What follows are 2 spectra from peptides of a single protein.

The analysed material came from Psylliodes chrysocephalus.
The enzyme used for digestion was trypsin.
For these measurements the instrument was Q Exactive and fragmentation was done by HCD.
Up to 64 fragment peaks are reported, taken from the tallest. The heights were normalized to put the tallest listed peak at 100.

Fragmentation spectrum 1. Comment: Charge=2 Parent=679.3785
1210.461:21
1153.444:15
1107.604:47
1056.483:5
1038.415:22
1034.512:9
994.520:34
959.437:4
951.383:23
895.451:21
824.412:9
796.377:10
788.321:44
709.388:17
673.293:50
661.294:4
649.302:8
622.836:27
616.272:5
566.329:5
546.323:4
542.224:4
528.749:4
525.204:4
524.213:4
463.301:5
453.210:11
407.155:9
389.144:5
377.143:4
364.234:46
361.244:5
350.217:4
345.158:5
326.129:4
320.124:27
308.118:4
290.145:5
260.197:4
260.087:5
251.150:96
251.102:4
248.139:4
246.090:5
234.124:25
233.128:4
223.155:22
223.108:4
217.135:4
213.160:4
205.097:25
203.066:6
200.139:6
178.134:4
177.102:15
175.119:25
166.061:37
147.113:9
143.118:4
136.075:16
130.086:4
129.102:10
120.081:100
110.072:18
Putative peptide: IHLVADYGQTLK (firm, 99%)
Annotated peaks: immonium H 110.072; y1-H2O 129.102; y1-NH3 130.086; immonium Y 136.075; y1 147.113; a2 223.155; b2 251.150; y2 260.197; HLV internal 350.217; y3 361.244; b3 364.234; ADYG internal 407.155; b4 463.301; y5 546.323; y11++ 622.836; y6 709.388; y7 824.412; y8 895.451; y9 994.520; y10 1107.604

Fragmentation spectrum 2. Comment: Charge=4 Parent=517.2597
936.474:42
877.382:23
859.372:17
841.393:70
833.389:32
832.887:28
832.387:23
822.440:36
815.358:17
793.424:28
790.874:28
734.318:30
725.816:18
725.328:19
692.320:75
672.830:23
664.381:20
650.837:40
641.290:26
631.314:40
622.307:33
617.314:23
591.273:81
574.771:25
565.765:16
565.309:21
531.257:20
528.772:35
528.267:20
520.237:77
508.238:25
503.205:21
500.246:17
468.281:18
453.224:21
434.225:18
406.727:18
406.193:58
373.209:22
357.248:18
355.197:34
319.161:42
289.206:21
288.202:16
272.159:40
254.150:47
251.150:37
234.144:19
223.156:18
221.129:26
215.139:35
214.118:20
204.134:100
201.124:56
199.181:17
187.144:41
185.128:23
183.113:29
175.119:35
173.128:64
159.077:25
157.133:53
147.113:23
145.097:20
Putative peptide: ISAITLADHHDSITANSN[Deamidated]GK (firm, 99%)
Annotated peaks: y1 147.113; AI-CO internal 157.133; SA internal 159.077; a2 173.128; b2-H2O 183.113; AI internal 185.128; IT-CO internal 187.144; b2 201.124; y2 204.134; IT internal 215.139; b3-H2O 254.150; b3 272.159; y3 319.161; SAIT internal 373.209; y4 406.193; b5-H2O 468.281; y5-NH3 503.205; y5 520.237; y6 591.273; b12-H2O++ 622.307; b12++ 631.314; y12++ 641.290; y7 692.320; y14-H2O++ 725.328; y14-NH3++ 725.816; y15++ 790.874; y16-H2O++ 832.387; y16-NH3++ 832.887; y16-NH3++ isotope 833.389; y16++ 841.393

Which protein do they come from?
Apolipophorin (PSYICH_LOCUS3168, A0A9P0CET2).